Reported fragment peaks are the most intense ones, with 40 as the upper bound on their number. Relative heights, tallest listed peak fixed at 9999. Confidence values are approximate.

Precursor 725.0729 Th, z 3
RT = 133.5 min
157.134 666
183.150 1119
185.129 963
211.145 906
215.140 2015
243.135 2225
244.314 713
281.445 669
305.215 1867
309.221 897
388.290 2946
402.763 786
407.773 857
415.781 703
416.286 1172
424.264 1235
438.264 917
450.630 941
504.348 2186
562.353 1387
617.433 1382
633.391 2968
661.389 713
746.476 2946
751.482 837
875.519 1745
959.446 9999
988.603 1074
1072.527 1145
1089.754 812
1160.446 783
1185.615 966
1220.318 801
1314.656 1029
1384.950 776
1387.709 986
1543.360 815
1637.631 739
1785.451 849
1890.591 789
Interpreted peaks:
157.13 a(2)
185.13 b(2)
305.22 intact tag
309.22 b(3)++
617.43 b(3)
633.39 internal AK(tmtpro)E
746.48 b(4)
959.45 y(8)
988.60 b(6)
1072.53 y(9)
1185.62 y(10)
1314.66 y(11)
Suggested sequence: IAK(tmtpro)EIEIIPLQRDDES [90%]
PTMs: a TMTpro tag on K3; Chemical formula: C89[13C]7H162N22[15N]2O32; Theoretical neutral mass: 2172.1963 Da; Backbone bonds with an ion: 7 of 15; Protein match: Inositol monophosphatase 1 (Impa1, O55023); Protein positions: 262-277

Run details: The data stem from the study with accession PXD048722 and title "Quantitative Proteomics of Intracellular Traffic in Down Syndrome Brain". Organism(s): Mus musculus. Cortex synaptic (Triton-insoluble) fraction; urea/thiourea extraction, barocycler trypsin digestion, TMTpro 16plex labelling, high-pH reversed-phase fractionation with concatenation; nanoLC C18 on Orbitrap Eclipse with FAIMS (CV -45/-60/-75), HCD MS2. Sample details: strain: Ts65Dn x B6C3F1 offspring; material: cerebral cortex synaptic fraction; extract: Triton-insoluble synaptic fraction. Proteins were proteolysed with trypsin.